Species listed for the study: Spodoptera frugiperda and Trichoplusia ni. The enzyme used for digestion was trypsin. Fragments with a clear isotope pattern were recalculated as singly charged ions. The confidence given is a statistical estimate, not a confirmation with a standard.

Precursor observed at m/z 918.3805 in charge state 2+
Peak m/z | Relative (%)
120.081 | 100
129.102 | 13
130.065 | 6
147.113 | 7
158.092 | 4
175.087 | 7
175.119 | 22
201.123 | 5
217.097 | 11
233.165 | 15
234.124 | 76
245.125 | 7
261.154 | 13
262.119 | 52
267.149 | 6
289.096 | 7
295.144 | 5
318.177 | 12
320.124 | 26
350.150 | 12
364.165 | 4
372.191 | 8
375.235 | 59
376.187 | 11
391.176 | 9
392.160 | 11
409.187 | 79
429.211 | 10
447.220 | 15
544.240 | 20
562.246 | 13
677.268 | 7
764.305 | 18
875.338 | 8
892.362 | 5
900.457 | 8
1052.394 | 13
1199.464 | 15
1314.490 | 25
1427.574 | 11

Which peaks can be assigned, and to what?
* 120.081 = imm(F)
* 129.102 = y1-H2O
* 147.113 = y1
* 234.124 = a2
* 261.154 = y2
* 262.119 = b2
* 267.149 = FF-CO internal
* 289.096 = C[+57.0215]Q internal
* 295.144 = FF internal
* 318.177 = y3
* 376.187 = FID internal
* 391.176 = b3-H2O
* 392.160 = b3-NH3
* 409.187 = b3
* 429.211 = y4-H2O
* 447.220 = y4
* 544.240 = y5-H2O
* 562.246 = y5
* 677.268 = y6
* 764.305 = y7
* 875.338 = y8-NH3
* 892.362 = y8
* 1052.394 = y9
* 1199.464 = y10
* 1314.490 = y11
* 1427.574 = y12

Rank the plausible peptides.
NFFIDFC[+57.0215]QSDDEGNK
How sure: very strong, 99%

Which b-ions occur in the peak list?
b2 and b3.